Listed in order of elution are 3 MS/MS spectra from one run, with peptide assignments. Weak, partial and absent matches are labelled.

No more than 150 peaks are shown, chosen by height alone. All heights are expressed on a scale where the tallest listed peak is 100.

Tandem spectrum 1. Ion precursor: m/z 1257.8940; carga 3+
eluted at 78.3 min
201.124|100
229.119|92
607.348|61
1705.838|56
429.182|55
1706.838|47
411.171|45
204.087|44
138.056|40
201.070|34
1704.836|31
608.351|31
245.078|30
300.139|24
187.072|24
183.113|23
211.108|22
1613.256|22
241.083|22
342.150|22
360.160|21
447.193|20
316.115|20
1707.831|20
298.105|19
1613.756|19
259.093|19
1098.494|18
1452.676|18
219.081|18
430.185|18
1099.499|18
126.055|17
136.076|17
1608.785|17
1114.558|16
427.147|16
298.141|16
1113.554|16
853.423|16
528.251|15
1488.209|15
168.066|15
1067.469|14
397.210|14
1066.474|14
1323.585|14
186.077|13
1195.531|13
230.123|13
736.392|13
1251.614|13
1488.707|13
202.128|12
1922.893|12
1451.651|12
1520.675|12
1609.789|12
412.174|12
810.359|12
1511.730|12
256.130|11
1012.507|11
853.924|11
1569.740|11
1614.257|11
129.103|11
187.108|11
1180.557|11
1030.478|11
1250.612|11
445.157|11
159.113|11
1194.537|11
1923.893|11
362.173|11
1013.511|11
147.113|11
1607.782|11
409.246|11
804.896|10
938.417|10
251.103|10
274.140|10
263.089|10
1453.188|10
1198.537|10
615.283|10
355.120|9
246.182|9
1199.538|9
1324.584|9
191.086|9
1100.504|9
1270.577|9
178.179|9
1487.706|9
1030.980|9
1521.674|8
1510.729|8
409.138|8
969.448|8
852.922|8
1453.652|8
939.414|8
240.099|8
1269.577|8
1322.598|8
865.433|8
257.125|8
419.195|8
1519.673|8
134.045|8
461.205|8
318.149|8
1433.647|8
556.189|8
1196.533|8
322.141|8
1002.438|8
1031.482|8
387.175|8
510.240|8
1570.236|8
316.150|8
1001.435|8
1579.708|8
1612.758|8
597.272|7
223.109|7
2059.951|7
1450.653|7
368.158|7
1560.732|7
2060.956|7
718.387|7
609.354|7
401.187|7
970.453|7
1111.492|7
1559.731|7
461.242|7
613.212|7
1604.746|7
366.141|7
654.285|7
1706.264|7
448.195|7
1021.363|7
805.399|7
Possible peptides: {"AAC(+57.02)EQLHQQQQ(+0.98)QQQEETTAATLLLQ(+0.98)GEEEGEED": 0.10, "AAC(+57.02)EQLHQQ(+0.98)QQQQQEETTAATLLLQ(+0.98)GEEEGEED": 0.10, "AAC(+57.02)EQLHQQQ(+0.98)QQQQEETTAATLLLQ(+0.98)GEEEGEED": 0.10, "AAC(+57.02)EQLHQQQQQ(+0.98)QQEETTAATLLLQ(+0.98)GEEEGEED": 0.10, "other": 0.60}
The site of the modification is ambiguous.
Precursor neutral mass: 3770.660 Da
Marked peaks (top candidate):
m/z 134.045: y1
m/z 245.078: y2-H2O
m/z 263.089: y2
m/z 461.205: b8-NH3^2+
m/z 810.359: b7
m/z 938.417: b8
m/z 939.414: b8 M+1
m/z 1066.474: b9
m/z 1067.469: b9 M+1
m/z 1194.537: b10
m/z 1195.531: b10 M+1
m/z 1196.533: b10 M+2
m/z 1323.585: b11
m/z 1324.584: b11 M+1
m/z 1451.651: b12
m/z 1579.708: b13

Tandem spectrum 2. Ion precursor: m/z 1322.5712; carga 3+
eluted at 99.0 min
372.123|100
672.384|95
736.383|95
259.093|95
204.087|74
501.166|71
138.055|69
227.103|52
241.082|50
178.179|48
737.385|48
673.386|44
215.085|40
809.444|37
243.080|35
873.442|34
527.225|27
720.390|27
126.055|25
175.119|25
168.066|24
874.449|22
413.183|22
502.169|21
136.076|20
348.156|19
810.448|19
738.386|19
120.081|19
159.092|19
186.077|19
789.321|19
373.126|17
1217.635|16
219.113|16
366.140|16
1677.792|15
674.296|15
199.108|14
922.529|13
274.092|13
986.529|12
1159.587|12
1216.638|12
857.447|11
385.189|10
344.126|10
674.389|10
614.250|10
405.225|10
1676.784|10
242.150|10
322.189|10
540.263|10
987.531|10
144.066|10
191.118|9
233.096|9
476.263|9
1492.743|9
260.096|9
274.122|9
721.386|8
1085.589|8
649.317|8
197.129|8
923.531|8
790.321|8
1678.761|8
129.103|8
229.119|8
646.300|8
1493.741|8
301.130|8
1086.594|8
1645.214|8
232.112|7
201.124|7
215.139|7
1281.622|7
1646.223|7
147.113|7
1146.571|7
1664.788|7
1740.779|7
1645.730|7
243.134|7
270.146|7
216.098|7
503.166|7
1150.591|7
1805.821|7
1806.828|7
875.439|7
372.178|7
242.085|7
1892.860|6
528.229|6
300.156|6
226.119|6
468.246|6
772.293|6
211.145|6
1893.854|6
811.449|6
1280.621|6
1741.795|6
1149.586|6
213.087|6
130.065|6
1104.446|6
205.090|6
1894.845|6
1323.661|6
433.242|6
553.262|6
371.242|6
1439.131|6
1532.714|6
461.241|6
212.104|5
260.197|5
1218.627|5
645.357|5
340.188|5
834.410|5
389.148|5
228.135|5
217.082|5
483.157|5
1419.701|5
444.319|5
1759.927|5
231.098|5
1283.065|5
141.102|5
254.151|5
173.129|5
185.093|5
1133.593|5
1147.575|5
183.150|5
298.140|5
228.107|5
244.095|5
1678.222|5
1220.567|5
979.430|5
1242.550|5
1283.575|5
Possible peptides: {"C(+39.99)VEELPEWNFDGSSTFQSEGSNSDMYLHPVAM(+15.99)FR": 0.40, "other": 0.60}
Precursor neutral mass: 3964.692 Da
Marked peaks:
m/z 120.081: imm. F
m/z 136.076: imm. Y
m/z 159.092: imm. W
m/z 175.119: y1
m/z 215.085: a2
m/z 243.080: b2
m/z 322.189: y2
m/z 340.188: internal ELP
m/z 344.126: a3
m/z 372.123: b3
m/z 372.178: internal EEL
m/z 373.126: b3 M+1
m/z 405.225: y3-CH4SO
m/z 413.183: internal PEW
m/z 476.263: y4-CH4SO
m/z 483.157: b4-H2O
m/z 501.166: b4
m/z 502.169: b4 M+1
m/z 527.225: internal PEWN
m/z 528.229: internal PEWN M+1
m/z 540.263: y4
m/z 614.250: b5
m/z 672.384: y6-CH4SO
m/z 673.386: y6-CH4SO M+1
m/z 674.296: internal PEWNF
m/z 674.389: y6-CH4SO M+2
m/z 736.383: y6
m/z 737.385: y6 M+1
m/z 738.386: y6 M+2
m/z 789.321: internal PEWNFD
m/z 790.321: internal PEWNFD M+1
m/z 809.444: y7-CH4SO
m/z 810.448: y7-CH4SO M+1
m/z 811.449: y7-CH4SO M+2
m/z 873.442: y7
m/z 874.449: y7 M+1
m/z 922.529: y8-CH4SO
m/z 923.531: y8-CH4SO M+1
m/z 986.529: y8
m/z 987.531: y8 M+1
m/z 1085.589: y9-CH4SO
m/z 1086.594: y9-CH4SO M+1
m/z 1149.586: y9
m/z 1150.591: y9 M+1
m/z 1216.638: y10-CH4SO
m/z 1217.635: y10-CH4SO M+1
m/z 1280.621: y10
m/z 1281.622: y10 M+1
m/z 1676.784: y15-CH4SO
m/z 1677.792: y15-CH4SO M+1
m/z 1740.779: y15
m/z 1741.795: y15 M+1
m/z 1805.821: y16-CH4SO
m/z 1806.828: y16-CH4SO M+1
m/z 1892.860: y17-CH4SO
m/z 1893.854: y17-CH4SO M+1
m/z 1894.845: y17-CH4SO M+2

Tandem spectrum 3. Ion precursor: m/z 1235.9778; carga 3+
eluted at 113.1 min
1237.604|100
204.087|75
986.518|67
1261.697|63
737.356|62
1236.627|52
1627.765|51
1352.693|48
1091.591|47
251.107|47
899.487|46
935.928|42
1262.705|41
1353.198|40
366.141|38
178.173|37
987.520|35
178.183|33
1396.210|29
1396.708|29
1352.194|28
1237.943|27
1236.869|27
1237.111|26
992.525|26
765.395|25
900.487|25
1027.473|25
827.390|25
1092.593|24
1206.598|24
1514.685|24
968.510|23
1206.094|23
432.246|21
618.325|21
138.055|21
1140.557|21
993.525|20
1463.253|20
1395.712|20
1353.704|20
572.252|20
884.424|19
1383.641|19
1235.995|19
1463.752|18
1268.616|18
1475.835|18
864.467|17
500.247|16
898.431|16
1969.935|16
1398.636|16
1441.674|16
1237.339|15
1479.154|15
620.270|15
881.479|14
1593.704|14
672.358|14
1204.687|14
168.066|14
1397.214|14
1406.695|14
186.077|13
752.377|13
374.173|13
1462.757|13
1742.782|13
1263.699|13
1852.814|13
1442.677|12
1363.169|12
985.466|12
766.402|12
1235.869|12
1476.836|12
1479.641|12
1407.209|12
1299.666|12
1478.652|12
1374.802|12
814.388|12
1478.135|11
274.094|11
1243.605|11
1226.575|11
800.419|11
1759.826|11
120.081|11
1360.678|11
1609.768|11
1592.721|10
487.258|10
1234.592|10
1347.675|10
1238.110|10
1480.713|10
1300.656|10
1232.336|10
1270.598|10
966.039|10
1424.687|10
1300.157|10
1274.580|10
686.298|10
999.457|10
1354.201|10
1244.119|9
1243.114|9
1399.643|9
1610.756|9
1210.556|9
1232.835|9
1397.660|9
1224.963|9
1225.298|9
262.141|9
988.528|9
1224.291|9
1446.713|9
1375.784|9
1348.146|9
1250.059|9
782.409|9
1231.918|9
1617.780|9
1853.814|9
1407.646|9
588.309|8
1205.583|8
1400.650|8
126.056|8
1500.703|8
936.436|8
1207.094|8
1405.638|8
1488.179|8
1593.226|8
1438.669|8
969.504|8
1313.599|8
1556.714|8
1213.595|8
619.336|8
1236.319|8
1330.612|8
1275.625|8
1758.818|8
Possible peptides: {"EGSVTIVGAVSPPGGDFSDPVTSATLGIVQVFWGLDK via the M+3 peak": 0.90}
Precursor neutral mass: 3704.912 Da (M+3 peak); Residues the ladder does not order: E1-V10, P12-D19, P20-A24, G34-L35, D36-K37
Marked peaks:
m/z 120.081: imm. F
m/z 262.141: y2
m/z 432.246: y4
m/z 618.325: y5
m/z 765.395: y6
m/z 766.402: y6 M+1
m/z 864.467: y7
m/z 966.039: y18^2+
m/z 992.525: y8
m/z 993.525: y8 M+1
m/z 1091.591: y9
m/z 1092.593: y9 M+1
m/z 1204.687: y10
m/z 1261.697: y11
m/z 1262.705: y11 M+1
m/z 1263.699: y11 M+2
m/z 1352.194: y26^2+
m/z 1352.693: y26^2+ M+1
m/z 1353.198: y26^2+ M+2
m/z 1353.704: y26^2+ M+3
m/z 1374.802: y12
m/z 1395.712: y27^2+
m/z 1396.210: y27^2+ M+1
m/z 1396.708: y27^2+ M+2
m/z 1397.214: y27^2+ M+3
m/z 1475.835: y13
m/z 1476.836: y13 M+1

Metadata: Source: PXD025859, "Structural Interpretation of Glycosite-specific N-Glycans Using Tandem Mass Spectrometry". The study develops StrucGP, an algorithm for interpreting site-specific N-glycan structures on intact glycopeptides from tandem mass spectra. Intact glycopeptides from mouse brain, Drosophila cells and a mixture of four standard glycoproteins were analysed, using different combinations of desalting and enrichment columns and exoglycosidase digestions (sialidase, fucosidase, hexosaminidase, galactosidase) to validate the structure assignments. Recorded for this sample: organism: Mus musculus; material: brain; treatment: untreated; extract: MAX glycopeptide enrichment. The protease used was trypsin. The fragmentation method was HCD, and the measurements were made on Orbitrap Fusion Lumos.